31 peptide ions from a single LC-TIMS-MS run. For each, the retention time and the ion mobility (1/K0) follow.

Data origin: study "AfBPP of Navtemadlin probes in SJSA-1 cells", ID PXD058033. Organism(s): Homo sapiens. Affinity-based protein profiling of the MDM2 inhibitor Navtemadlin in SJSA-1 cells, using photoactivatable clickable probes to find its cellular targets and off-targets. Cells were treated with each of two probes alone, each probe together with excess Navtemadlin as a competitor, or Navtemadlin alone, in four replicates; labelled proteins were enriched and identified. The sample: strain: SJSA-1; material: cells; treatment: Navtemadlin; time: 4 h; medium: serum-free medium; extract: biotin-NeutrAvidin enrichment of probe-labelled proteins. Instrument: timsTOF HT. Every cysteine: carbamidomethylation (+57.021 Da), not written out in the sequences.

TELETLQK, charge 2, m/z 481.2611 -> 1/K0 0.892, RT 6.1 min
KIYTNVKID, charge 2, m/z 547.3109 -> 1/K0 0.918, RT 7.4 min
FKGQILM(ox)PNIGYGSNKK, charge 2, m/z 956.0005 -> 1/K0 1.178, RT 8.3 min
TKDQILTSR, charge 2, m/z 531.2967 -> 1/K0 0.900, RT 4.5 min
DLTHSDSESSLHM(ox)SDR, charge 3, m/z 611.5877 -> 1/K0 0.922, RT 4.3 min
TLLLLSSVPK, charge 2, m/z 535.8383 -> 1/K0 0.917, RT 16.1 min
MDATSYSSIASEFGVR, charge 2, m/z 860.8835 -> 1/K0 1.104, RT 16.4 min
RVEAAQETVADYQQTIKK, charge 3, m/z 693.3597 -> 1/K0 0.999, RT 7.7 min
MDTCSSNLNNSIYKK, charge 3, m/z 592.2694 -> 1/K0 0.890, RT 6.5 min
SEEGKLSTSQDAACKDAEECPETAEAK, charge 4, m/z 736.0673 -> 1/K0 0.974, RT 5.6 min
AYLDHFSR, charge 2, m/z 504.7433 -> 1/K0 0.894, RT 7.4 min
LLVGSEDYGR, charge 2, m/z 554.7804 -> 1/K0 0.924, RT 8.1 min
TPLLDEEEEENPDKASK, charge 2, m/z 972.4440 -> 1/K0 1.197, RT 7.6 min
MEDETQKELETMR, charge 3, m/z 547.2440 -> 1/K0 0.883, RT 7.7 min
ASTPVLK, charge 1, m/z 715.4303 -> 1/K0 0.868, RT 4.9 min
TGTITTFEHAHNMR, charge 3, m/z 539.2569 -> 1/K0 0.854, RT 7.1 min
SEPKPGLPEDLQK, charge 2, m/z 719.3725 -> 1/K0 1.015, RT 7.5 min
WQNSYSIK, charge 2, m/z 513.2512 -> 1/K0 0.889, RT 7.5 min
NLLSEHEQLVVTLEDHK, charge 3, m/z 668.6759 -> 1/K0 0.947, RT 14.2 min
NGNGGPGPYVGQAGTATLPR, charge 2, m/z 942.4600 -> 1/K0 1.150, RT 9.3 min
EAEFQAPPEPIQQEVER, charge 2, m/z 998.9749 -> 1/K0 1.164, RT 11.9 min
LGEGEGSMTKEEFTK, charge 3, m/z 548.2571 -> 1/K0 0.867, RT 7.1 min
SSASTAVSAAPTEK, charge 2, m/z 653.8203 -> 1/K0 0.936, RT 4.3 min
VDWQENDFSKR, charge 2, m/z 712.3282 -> 1/K0 1.024, RT 7.9 min
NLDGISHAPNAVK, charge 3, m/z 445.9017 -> 1/K0 0.857, RT 6.8 min
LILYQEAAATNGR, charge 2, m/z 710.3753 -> 1/K0 1.017, RT 9.6 min
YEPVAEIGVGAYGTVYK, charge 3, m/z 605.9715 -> 1/K0 0.954, RT 14.5 min
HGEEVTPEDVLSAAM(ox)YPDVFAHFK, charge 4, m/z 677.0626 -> 1/K0 0.955, RT 19.0 min
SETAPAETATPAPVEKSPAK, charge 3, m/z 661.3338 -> 1/K0 0.892, RT 5.4 min
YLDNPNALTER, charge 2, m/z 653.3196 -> 1/K0 0.998, RT 8.2 min
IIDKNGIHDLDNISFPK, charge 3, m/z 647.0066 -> 1/K0 0.920, RT 13.3 min